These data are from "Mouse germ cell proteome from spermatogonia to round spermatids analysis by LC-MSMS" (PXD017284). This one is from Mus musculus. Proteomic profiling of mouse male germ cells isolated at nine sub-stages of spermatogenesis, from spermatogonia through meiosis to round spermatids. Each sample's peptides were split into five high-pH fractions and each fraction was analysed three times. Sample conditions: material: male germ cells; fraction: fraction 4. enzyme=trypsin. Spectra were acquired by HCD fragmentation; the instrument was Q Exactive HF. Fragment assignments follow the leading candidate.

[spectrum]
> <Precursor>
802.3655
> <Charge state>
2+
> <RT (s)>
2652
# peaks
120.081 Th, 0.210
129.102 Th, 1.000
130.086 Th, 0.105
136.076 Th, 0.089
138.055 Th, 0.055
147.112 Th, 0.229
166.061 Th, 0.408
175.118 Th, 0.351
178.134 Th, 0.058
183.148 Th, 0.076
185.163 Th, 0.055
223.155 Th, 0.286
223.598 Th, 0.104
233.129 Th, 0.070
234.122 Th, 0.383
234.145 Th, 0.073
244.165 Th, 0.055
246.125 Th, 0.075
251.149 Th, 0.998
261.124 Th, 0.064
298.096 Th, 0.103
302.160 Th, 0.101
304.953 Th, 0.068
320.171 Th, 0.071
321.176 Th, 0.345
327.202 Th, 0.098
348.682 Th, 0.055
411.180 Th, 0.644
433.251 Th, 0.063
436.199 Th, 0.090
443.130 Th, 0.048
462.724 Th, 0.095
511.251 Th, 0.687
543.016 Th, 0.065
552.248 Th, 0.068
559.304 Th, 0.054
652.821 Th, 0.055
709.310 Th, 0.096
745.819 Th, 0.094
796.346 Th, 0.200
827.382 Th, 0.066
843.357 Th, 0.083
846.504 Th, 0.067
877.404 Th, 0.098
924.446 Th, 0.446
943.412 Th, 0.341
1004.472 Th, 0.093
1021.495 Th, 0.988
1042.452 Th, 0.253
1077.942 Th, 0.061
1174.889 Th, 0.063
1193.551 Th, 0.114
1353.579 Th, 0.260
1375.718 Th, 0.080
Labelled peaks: y1 +K at 147.112, y2 +S at 234.145, y3 +S at 321.176, y4 +D at 436.199, y6 +SW at 709.310, y7 +S at 796.346, y8 +F at 943.412, y10 +LH at 1193.551, y11 +C[+57.0215] at 1353.579, y12++ +H at 745.819, b2 +LH at 251.149, b3 +C[+57.0215] at 411.180, y1-H2O at 129.102, y1-NH3 at 130.086, b7-H2O at 877.404, a2 at 223.155, imm(F) at 120.081
Proposed peptide: LHC[+57.0215]LHFSSWDSSK (99%)
Modified residues: carbamidomethylation on C3; Formula: C71H102N20O21S; Calculated monoisotopic mass: 1602.7249 Da; Mass error: -5.3 ppm; Share of listed intensity explained: 48%; Cleavages seen: 10 of 12; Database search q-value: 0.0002; From protein: WD repeat and HMG-box DNA-binding protein 1 (Wdhd1, P59328); Protein positions: 504-516; Protein's organism: Mus musculus; Neutral mass: 1602.716 Da